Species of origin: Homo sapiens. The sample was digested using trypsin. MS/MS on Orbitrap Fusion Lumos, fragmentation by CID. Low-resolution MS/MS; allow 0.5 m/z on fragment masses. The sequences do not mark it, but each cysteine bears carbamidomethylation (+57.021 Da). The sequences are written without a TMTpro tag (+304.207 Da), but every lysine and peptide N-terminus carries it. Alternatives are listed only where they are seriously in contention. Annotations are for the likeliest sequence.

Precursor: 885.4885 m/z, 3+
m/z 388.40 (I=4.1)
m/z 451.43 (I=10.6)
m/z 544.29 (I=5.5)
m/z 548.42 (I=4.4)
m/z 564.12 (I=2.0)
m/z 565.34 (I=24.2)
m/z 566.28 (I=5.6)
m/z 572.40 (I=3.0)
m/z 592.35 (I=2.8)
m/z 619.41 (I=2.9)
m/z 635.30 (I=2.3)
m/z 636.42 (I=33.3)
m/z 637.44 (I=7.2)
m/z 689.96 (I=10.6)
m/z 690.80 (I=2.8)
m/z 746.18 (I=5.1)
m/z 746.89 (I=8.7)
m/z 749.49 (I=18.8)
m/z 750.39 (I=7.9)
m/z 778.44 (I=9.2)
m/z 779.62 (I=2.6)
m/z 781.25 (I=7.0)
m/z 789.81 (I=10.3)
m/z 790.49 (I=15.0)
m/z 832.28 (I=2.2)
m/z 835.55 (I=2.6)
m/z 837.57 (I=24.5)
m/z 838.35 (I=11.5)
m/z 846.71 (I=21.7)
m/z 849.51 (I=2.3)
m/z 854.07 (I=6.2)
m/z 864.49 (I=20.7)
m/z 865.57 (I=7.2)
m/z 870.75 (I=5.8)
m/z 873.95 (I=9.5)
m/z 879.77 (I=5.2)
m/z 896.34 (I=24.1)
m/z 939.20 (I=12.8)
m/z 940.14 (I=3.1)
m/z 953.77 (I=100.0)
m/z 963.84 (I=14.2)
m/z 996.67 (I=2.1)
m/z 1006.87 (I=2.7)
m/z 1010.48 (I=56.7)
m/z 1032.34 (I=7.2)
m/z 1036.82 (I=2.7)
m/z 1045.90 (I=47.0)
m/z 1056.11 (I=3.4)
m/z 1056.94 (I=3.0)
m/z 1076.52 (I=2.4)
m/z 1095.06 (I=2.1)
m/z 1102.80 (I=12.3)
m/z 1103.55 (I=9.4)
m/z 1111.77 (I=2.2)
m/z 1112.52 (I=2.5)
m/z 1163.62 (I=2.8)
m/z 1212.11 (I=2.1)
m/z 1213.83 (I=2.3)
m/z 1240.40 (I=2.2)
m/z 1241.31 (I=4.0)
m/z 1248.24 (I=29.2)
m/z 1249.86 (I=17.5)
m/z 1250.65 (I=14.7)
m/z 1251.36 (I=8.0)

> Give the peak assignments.
451.43: y1 +K; 565.34: y2 +N; 636.42: y3 +A; 749.49: y4 +I; 864.49: y5 +D; 963.84: y6 +V; 1163.62: y8 +SI; 939.20: y14 2+; 996.67: y15 2+ +D; 1032.34: y16 2+ +A; 592.35: b3 +TGE; 778.44: b5 +AD; 1249.86: b9; 689.96: b10 2+ +E; 789.81: b12 2+ +IS; 846.71: b13 2+ +I; 896.34: b14 2+ +V; 953.77: b15 2+ +D; 1010.48: b16 2+ +I; 1045.90: b17 2+ +A; 1102.80: b18 2+ +N; 548.42: y2-NH3; 619.41: y3-NH3; 837.57: b13-H2O 2+; 566.28: y2 isotope; 637.44: y3 isotope; 750.39: y4 isotope; 779.62: b5 isotope; 865.57: y5 isotope

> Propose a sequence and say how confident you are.
TGEADREVSEISIVDIANK (99%)

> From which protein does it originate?
Golgin subfamily B member 1 (GOLGB1, Q14789), residues 517 to 535.

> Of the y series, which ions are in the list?
y1, y2, y3, y4, y5, y6, y8, y14, y15 and y16.

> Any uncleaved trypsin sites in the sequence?
Yes, 1; the enzyme did not cut after R6.

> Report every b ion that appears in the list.
b3, b5, b9, b10, b12, b13, b14, b15, b16, b17 and b18.